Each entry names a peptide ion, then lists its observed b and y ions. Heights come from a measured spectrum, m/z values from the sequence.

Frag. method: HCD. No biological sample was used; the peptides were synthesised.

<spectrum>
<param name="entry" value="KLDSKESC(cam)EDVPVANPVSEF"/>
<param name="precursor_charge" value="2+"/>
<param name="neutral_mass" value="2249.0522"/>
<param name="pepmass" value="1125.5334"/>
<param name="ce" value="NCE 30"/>
<productMz>166.086 242.186 295.129 357.213 382.161 444.245 572.340 578.282 646.295 692.325 694.822 701.383 744.356 763.362 779.875 788.415 836.896 885.422 934.957 948.445 959.483 978.473 1042.994 1058.552 1077.488 1192.515 1291.583 1388.636 1487.705 1558.742 1672.785</productMz>
<abundance>25 14 15 113 108 18 97 999 65 146 120 85 108 28 124 44 400 241 246 39 518 80 81 44 62 175 646 30 54 32 20</abundance>
<assignment>"y1" "b2" "y2" "b3" "y3" "b4" "b5" "y5" "b11++" "y6" "b12++" "b6" "b13++" "y7" "b14++" "b7" "b15++" "b16++" "b17++" "b8" "y9" "b18++" "b19++" "y10" "b9" "b10" "b11" "b12" "b13" "b14" "b15"</assignment>
</spectrum>

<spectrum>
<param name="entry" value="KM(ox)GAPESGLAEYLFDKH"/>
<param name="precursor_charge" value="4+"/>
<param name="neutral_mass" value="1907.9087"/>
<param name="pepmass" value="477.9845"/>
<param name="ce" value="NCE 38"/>
<productMz>156.077 167.083 202.602 251.128 273.637 276.138 284.172 315.649 330.179 333.159 359.165 399.199 404.196 411.711 444.218 476.232 501.249 511.751 546.267 568.293 585.287 596.803 630.292 640.320 659.351 774.345 822.414 951.457 1022.494</productMz>
<abundance>840 5 27 69 30 40 240 8 37 67 37 155 999 59 7 27 51 70 275 10 6 14 108 7 142 43 127 59 65</abundance>
<assignment>"y1" "b3++" "b4++" "b5++" "y4++" "b2" "y2" "b6++" "y5++" "b3" "b7++" "y3" "b4" "y6++" "b9++" "y7++" "b5" "y8++" "y4" "y9++" "b16+++" "y10++" "b6" "y11++" "y5" "b8" "y6" "y7" "y8"</assignment>
</spectrum>

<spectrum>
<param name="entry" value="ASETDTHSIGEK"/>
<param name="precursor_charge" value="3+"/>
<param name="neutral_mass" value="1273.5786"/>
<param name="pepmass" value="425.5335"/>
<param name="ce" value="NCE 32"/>
<productMz>147.113 159.076 167.092 276.155 288.119 333.177 335.680 386.203 389.167 443.717 446.261 494.241 533.293 558.762 602.278 670.352 742.300 771.400 886.427 942.416 987.474</productMz>
<abundance>647 571 20 104 6 692 356 649 11 351 321 886 999 185 267 544 7 418 343 6 339</abundance>
<assignment>"y1" "b2" "y3++" "y2" "b3" "y3" "y6++" "y7++" "b4" "y8++" "y4" "y9++" "y5" "y10++" "y11++" "y6" "b7" "y7" "y8" "b9" "y9"</assignment>
</spectrum>

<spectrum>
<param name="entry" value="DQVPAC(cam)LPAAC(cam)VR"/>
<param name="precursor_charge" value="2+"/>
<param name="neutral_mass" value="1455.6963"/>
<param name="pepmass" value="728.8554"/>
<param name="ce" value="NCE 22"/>
<productMz>175.119 244.093 274.187 343.161 434.218 440.214 473.733 505.255 511.251 557.778 576.292 607.313 671.282 673.345 784.366 786.429 946.460 952.456 1017.497 1023.493 1114.550 1213.618 1282.592</productMz>
<abundance>5 408 6 231 16 5 6 7 9 999 5 152 14 164 50 40 46 2 22 9 700 28 1</abundance>
<assignment>"y1" "b2" "y2" "b3" "y3" "b4" "y8++" "y4" "b5" "y10++" "y5" "y11++" "b6" "y6" "b7" "y7" "y8" "b9" "y9" "b10" "y10" "y11" "b12"</assignment>
</spectrum>